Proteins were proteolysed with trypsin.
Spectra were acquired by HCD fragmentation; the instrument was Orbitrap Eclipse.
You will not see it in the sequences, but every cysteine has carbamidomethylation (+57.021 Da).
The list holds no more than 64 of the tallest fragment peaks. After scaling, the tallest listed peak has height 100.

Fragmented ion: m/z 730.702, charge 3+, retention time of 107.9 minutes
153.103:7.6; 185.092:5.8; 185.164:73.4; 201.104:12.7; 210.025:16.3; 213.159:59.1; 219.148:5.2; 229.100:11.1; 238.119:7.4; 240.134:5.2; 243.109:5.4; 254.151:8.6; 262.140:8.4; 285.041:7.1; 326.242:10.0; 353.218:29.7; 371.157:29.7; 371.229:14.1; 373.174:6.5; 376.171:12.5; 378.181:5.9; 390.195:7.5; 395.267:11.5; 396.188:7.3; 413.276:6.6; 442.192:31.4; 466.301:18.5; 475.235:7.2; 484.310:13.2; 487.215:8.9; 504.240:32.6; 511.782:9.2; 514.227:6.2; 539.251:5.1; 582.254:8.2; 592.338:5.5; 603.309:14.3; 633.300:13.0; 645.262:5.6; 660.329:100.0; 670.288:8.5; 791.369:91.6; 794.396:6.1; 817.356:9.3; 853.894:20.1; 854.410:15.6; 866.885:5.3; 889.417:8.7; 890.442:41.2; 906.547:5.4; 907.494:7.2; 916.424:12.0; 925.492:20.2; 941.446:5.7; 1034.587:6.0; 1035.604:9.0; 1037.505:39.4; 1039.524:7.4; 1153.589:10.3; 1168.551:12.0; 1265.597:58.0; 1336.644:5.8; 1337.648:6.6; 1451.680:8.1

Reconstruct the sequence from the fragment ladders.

Since the precursor at m/z 730.702 has charge 3+, its neutral mass is 2189.084 Da.

Reading the y ions from the C-terminus, with water plus a proton (19.018) as the start:
y2 262.140: +243.122 = a mass that would fit D + K, or R + S
y3 390.195: +128.055 = Q
y4 504.240: +114.045 = N
y5 603.309: +99.069 = V
y6 660.329: +57.020 = G
y7 791.369: +131.040 = M
y8 890.442: +99.073 = V
y9 1037.505: +147.063 = F
y10 1168.551: +131.046 = M
y11 1265.597: +97.046 = P
y12 1336.644: +71.047 = A
y13 1451.680: +115.036 = D
Subtract the last y ion from the whole peptide (MH+): 738.41 = an open gap

The b series is read from the N-terminus and starts from a proton (1.007):
b2 213.159: +212.152 = a mass that would fit L/I + V
b3 326.242: +113.083 = L/I
b4 413.276: +87.034 = S
b5 484.310: +71.034 = A
b 925.492: +441.182 = an open gap
b 1153.589: +228.097 = a mass that would fit D + L/I, or E + V, or M + P, or N + N

Given the precursor mass, the b ion at 484.310 and the y ion at 1451.680 break bonds that are 255.11 apart: an open gap

These singly charged ions give only part of the sequence: [gap 212.152]LSA[gap 255.11]DAPMFVMGVNQ[gap 243.122]. Read L as L or I.

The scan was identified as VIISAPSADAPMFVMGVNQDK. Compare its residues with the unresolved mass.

212.152 Da is VI, whose residues add up to 212.152.
255.11 Da is PSA, whose residues add up to 255.122.
243.122 Da is DK, whose residues add up to 243.122.
The peptide's calculated mass is 2189.086 Da.

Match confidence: 99%
Peak assignments: 185.092 [internal PS] | 185.164 [a2] | 201.104 [internal PM-CO] | 213.159 [b2] | 229.100 [internal PM] | 243.109 [internal NQ] | 262.140 [y2] | 326.242 [b3] | 371.157 [internal PSAD] | 373.174 [y3-NH3] | 376.171 [internal PMF] | 378.181 [internal MFV] | 390.195 [y3] | 395.267 [b4-H2O] | 396.188 [y7^2] | 413.276 [b4] | 442.192 [internal PSADA] | 466.301 [b5-H2O] | 475.235 [internal PMFV] | 484.310 [b5] | 487.215 [y4-NH3] | 504.240 [y4] | 603.309 [y5] | 633.300 [y11^2] | 660.329 [y6] | 791.369 [y7] | 853.894 [y16^2] | 889.417 [y17^2] | 890.442 [y8] | 907.494 [b10-H2O] | 925.492 [b10] | 1037.505 [y9] | 1153.589 [b12] | 1168.551 [y10] | 1265.597 [y11] | 1336.644 [y12] | 1337.648 [y12 13C] | 1451.680 [y13]